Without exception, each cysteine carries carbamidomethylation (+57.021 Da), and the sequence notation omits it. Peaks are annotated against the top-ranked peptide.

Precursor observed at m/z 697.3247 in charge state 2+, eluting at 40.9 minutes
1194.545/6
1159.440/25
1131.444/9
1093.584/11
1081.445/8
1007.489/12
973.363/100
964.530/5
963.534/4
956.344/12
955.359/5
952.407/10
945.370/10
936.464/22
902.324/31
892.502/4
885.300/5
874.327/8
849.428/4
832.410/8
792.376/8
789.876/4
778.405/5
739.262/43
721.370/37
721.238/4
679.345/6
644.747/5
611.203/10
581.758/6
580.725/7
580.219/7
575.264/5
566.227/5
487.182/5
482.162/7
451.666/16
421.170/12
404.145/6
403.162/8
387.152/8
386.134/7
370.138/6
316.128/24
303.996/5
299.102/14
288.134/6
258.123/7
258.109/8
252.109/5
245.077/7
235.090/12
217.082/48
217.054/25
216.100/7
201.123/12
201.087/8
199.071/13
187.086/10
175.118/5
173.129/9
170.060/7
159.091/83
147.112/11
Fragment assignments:
y1: 147.112
y6: 721.370
y7: 849.428
y8: 936.464
y9: 1007.489
b3: 258.109
b4: 387.152
y7-NH3: 832.410
b11-NH3: 1131.444
Possible sequences:
  AADEASQPFCAVK - 0.90
Mods: only the fixed ones | Calculated monoisotopic mass: 1392.6344 Da | Bond coverage: 6 of 12 | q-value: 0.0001 | From protein: Protein kinase C delta type (PRKCD, A0A3Q1MRR6) | Observed mass: 1392.635 Da | Residues whose order the peaks leave open: A1-D3, P8-V12

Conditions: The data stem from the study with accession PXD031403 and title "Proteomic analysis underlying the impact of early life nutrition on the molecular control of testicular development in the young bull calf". Sample source (organism): Bos taurus. Experimental condition: material: testes parenchyma. Digestion protease: trypsin. For these measurements the instrument was Q Exactive and fragmentation was done by HCD.